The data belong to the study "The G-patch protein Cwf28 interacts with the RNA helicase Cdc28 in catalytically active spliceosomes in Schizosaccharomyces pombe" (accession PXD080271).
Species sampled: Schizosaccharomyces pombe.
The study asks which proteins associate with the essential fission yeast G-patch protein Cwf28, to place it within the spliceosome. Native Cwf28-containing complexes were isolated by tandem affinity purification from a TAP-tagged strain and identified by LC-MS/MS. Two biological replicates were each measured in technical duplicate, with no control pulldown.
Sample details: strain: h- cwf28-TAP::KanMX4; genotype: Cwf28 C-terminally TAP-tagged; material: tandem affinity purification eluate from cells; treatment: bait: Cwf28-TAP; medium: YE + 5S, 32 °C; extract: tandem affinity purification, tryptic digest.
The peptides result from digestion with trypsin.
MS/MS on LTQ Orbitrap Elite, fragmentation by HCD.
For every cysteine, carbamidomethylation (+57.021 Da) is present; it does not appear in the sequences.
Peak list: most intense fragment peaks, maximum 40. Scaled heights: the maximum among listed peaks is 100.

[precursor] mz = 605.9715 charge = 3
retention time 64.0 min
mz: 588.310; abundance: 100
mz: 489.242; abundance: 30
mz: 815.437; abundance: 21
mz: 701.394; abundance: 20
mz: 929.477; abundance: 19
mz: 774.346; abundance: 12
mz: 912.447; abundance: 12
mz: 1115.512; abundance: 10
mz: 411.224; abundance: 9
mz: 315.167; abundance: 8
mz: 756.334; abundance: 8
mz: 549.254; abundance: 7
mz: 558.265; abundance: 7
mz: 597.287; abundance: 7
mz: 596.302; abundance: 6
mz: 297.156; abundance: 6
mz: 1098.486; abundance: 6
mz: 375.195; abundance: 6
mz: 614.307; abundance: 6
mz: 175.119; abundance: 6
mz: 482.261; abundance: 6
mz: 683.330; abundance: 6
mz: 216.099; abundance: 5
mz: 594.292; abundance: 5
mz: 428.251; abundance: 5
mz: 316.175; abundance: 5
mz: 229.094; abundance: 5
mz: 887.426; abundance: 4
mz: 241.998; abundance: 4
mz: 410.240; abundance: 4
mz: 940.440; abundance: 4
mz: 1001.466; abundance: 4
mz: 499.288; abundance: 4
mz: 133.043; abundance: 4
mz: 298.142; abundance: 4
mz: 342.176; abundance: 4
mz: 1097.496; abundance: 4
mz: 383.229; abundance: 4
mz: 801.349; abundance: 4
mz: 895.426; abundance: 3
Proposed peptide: QSVLADCLNNIVNAER (secure, 99%)
Modifications: only the fixed ones | Calculated mass: 1814.8945 Da | Share of listed intensity explained: 86% | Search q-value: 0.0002 | Protein's organism: Schizosaccharomyces pombe | Observed mass: 1814.893 Da
Labelled peaks: 175.119 is y1 +R | 375.195 is y3 +AE | 489.242 is y4 +N | 588.310 is y5 +V | 701.394 is y6 +I | 815.437 is y7 +N | 929.477 is y8 +N | 216.099 is b2 +QS | 315.167 is b3 +V | 428.251 is b4 +L | 499.288 is b5 +A | 774.346 is b7 +DC | 887.426 is b8 +L | 1001.466 is b9 +N | 1115.512 is b10 +N | 912.447 is y8-NH3 | 297.156 is b3-H2O | 298.142 is b3-NH3 | 410.240 is b4-H2O | 411.224 is b4-NH3 | 482.261 is b5-NH3 | 596.302 is b6-H2O | 597.287 is b6-NH3 | 756.334 is b7-H2O | 1097.496 is b10-H2O | 1098.486 is b10-NH3 | 229.094 is internal NN | 342.176 is internal LNN | 133.043 is immonium C(cam)